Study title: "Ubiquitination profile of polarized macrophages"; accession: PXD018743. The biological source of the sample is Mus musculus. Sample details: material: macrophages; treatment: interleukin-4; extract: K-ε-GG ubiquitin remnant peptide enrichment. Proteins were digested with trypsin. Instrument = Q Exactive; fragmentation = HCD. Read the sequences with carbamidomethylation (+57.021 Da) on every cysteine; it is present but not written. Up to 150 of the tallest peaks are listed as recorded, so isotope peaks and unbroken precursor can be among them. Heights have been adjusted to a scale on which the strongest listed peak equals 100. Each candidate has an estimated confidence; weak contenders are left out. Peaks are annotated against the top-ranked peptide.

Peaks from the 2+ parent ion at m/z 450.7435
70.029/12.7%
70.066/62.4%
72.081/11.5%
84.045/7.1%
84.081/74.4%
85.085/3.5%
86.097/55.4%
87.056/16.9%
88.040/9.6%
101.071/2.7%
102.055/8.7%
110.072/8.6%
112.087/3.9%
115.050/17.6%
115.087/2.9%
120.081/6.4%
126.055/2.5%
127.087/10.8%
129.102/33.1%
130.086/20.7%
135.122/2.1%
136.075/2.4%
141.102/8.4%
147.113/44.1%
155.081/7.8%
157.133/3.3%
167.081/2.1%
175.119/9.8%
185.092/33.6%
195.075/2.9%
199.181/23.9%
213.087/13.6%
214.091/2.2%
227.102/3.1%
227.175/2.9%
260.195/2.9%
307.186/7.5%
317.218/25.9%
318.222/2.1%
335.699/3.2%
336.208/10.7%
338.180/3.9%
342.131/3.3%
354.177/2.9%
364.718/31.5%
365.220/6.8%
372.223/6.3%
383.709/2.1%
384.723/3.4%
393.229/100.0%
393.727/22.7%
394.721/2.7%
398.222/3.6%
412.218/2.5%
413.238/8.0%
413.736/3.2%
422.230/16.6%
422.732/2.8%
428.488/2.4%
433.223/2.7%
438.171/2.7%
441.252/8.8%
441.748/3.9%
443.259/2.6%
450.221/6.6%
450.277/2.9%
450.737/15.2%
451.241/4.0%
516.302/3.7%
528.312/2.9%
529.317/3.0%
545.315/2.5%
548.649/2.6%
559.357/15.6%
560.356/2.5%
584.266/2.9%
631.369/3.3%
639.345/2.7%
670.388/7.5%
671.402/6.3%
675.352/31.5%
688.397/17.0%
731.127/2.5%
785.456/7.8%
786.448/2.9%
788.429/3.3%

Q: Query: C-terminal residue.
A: K, that is, lysine.

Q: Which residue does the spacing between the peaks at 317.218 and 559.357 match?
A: The gap equals 242.139 and corresponds to lysine (K) with a diglycine remnant of ubiquitin, which has a residue mass of 242.138.

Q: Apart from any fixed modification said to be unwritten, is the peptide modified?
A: Modified: yes (a diglycine remnant of ubiquitin on K4).

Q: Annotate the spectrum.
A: 147.113 y1 +K, 260.195 y2 +I, 317.218 y3 +G, 559.357 y4 +K(gg), 688.397 y5 +E, 785.456 y6 +P, 393.229 y6^2+, 213.087 b2 +DP, 342.131 b3 +E, 584.266 b4 +K(gg), 129.102 y1-H2O, 130.086 y1-NH3, 670.388 y5-H2O, 335.699 y5-H2O^2+, 195.075 b2-H2O, 88.040 a1, 185.092 a2, 227.102 int. PE, 639.345 int. PEK(gg)GI, 70.066 P immonium, 84.045 E-H2O immonium, 84.081 K-NH3 immonium, 86.097 L/I immonium, 102.055 E immonium, 85.085 K-NH3 immonium iso1, 214.091 b2 iso1, 318.222 y3 iso1, 393.727 y6^2+ iso1, 560.356 y4 iso1

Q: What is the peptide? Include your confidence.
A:
- DPEK(gg)GIK (prob. 0.99)

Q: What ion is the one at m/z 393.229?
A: Ion y6^2+ is the peak at m/z 393.229: the last 6 residues (PEKGIK), charge 2+.

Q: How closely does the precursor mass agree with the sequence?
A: The theoretical m/z is 450.7429, which gives an error of +1.3 ppm.

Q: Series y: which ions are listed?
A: y1, y2, y3, y4, y5 and y6.